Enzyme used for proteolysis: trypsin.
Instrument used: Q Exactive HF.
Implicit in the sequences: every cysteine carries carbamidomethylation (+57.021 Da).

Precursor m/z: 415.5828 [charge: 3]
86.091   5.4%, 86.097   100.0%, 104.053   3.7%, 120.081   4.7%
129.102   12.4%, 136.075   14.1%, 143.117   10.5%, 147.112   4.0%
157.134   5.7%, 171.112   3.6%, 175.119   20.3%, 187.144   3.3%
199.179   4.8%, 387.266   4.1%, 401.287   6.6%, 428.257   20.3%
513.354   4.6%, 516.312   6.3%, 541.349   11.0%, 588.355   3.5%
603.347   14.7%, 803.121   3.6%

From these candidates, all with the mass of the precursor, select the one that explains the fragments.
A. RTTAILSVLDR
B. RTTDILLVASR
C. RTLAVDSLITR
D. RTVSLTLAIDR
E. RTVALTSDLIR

Chosen: E (RTVALTSDLIR).

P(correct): 0.99
Assigned peaks:
y1 175.119
y3 401.287
y4 516.312
y5 603.347
b4 428.257
b5 541.349
a5 513.354
int VA-CO 143.117
int VA 171.112
immonium L/I 86.097